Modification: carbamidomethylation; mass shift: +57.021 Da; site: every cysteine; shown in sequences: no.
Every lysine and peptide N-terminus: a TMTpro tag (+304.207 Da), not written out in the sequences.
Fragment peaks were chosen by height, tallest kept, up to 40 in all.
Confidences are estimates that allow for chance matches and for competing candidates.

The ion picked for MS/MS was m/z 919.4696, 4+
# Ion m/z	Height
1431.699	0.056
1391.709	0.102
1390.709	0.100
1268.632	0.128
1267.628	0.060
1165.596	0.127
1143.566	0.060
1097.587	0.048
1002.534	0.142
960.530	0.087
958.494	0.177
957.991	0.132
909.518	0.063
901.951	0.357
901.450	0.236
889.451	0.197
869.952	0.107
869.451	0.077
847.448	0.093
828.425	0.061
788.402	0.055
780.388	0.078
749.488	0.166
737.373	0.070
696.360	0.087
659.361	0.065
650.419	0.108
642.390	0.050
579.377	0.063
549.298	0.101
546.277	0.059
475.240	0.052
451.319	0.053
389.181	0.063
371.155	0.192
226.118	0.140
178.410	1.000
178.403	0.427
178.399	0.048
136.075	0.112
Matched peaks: immonium Y (136.08); internal-PTGD (371.16); internal-PQY (389.18); y3 (475.24); y4 (546.28); b7^2 (549.30); y5 (659.36); b11^2 (780.39); y6 (788.40); b5 (847.45); y7 (889.45); b13^2 (901.45); b13^2 iso1 (901.95); b14^2 (957.99); b14^2 iso1 (958.49); b6 (960.53); y8 (1002.53); b7 (1097.59); y9 (1165.60); y11 (1390.71); y11 iso1 (1391.71)
Sequences that fit:
- LAQDDLHIM[+15.9949]DSLELPTGDPQYLTELAHYR [fairly high]
PTMs: oxidation on M9; Elemental formula: C156[13C]7H253N39[15N]2O53S; Share of listed intensity explained: 48%; Protein match: Large ribosomal subunit protein uL4m (MRPL4, Q9BYD3); Neutral mass: 3673.849 Da; Order not shown by the fragments: L1-D5, I8-S11, L12-E13, P15-D18, P19-Q20, H27-R29

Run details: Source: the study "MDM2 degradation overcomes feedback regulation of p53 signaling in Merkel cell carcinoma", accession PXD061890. organism=Homo sapiens. The study tests whether degrading MDM2 (KTX-049, KT-253) activates p53 more potently than inhibiting it (DS-3032) in Merkel cell carcinoma. In this dataset, virus-positive MCC cell lines MKL-1 and WaGa were treated in triplicate with DMSO, KTX-049 or DS-3032 for 1 or 24 h. Their proteomes were profiled by TMT multiplexing, with each run being one fraction of a cell-line plex. For digestion, trypsin was used. Fragmentation: HCD; instrument: Orbitrap Fusion Lumos.